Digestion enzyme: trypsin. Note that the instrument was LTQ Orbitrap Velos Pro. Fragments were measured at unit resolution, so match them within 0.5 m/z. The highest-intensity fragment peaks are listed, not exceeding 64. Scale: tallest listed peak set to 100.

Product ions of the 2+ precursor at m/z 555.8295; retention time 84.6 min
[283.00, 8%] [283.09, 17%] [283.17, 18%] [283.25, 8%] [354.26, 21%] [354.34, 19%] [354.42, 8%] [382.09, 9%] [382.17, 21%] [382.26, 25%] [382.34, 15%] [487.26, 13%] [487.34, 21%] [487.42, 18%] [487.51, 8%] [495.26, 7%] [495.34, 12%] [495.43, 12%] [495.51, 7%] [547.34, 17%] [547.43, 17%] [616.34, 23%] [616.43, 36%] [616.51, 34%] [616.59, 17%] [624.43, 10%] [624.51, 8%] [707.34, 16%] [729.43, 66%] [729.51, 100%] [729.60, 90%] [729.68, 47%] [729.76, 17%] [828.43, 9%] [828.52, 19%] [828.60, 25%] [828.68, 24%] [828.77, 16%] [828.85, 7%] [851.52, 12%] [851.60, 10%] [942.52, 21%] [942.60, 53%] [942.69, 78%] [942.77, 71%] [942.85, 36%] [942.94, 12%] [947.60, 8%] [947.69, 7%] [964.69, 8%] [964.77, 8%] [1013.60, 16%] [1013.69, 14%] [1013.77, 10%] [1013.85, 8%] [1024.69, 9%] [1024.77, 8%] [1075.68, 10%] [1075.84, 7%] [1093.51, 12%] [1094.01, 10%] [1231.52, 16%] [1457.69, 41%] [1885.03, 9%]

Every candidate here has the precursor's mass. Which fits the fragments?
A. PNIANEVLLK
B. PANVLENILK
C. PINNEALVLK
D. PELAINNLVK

B = PANVLENILK. Count the b and y ions that match: 3 for A, 12 for B, 3 for C and 2 for D.

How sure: 0.99
Peak annotations: 283.17 is b3, 354.26 is a4, 382.26 is b4, 487.34 is y4, 495.43 is b5, 616.43 is y5, 624.43 is b6, 729.51 is y6, 828.60 is y7, 851.52 is b8, 942.69 is y8, 947.60 is b9-NH3, 964.77 is b9, 1013.60 is y9